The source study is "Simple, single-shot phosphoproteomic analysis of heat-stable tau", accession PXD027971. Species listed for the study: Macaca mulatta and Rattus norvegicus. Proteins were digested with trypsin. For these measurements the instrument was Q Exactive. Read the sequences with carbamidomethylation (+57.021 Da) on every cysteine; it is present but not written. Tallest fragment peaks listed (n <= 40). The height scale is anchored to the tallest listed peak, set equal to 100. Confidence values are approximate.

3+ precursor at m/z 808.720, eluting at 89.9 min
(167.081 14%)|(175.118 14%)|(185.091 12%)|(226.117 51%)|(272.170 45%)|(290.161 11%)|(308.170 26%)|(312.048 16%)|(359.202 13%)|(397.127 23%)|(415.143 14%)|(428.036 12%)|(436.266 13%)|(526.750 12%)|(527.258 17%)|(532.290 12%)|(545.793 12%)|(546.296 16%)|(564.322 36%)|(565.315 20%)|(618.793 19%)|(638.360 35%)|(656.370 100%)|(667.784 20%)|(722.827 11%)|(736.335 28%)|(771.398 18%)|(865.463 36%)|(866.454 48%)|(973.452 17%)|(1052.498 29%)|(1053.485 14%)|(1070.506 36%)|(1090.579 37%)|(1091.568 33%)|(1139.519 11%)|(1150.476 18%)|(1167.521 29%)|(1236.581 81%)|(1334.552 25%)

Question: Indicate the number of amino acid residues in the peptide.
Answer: 22 amino acid residues.

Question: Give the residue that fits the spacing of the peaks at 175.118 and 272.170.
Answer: Gap of 97.052 observed, consistent with residue mass 97.053 for proline (P).

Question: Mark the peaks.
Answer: 167.081 is internal-PS-H2O | 175.118 is y1 | 185.091 is internal-PS | 226.117 is internal-QP | 272.170 is y2 | 290.161 is b3-H2O | 308.170 is b3 | 359.202 is y3 | 415.143 is internal-PSDD | 436.266 is b4 | 526.750 is y10-H2O^2 | 527.258 is internal-PGFPQ | 545.793 is b10^2 | 564.322 is b5 | 618.793 is y12-H3PO4^2 | 638.360 is y6-H2O | 656.370 is y6 | 667.784 is y12^2 | 771.398 is y7 | 865.463 is b8 | 973.452 is y9 | 1052.498 is y10-H2O | 1053.485 is y10-NH3 | 1070.506 is y10 | 1090.579 is b10 | 1139.519 is y11-H3PO4 | 1236.581 is y12-H3PO4 | 1334.552 is y12

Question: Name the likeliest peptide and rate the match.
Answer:
* GLHKQPGFPQPS[Phospho]PSDDPSLSPR 95%

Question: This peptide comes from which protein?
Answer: Protein phosphatase 1 regulatory subunit 14A (Ppp1r14a, Q99MC0, Rattus norvegicus), residues 117 to 138.

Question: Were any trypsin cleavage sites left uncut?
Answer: Yes, 1: after K4.

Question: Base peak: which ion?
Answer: Peak at m/z 656.370, assigned y6: the last 6 residues (PSLSPR), charge 1+.